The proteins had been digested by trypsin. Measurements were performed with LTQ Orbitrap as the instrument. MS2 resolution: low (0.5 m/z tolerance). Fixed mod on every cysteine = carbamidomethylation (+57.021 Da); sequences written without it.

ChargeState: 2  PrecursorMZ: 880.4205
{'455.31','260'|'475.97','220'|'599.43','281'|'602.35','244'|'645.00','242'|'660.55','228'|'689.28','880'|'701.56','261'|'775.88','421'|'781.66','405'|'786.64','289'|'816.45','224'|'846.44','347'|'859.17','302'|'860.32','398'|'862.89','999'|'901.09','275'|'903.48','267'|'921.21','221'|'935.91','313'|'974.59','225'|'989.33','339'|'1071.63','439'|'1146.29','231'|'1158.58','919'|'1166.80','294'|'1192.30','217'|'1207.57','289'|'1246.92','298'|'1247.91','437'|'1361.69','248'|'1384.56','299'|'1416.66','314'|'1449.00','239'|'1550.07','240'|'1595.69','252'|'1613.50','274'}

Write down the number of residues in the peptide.
Residue count: 14.

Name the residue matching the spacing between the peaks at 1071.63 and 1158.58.
The gap equals 86.95 and corresponds to serine (S), which has a residue mass of 87.03.

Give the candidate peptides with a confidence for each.
(-17.03)-QVEDFSPQWWDLVK, high

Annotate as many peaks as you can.
- 455.31: b4
- 602.35: b5
- 660.55: y5
- 689.28: b6
- 846.44: y6
- 974.59: y7
- 1071.63: y8
- 1158.58: y9
- 1384.56: b11-NH3
- 1595.69: b13-H2O
- 1613.50: b13

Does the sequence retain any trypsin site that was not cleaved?
None were missed.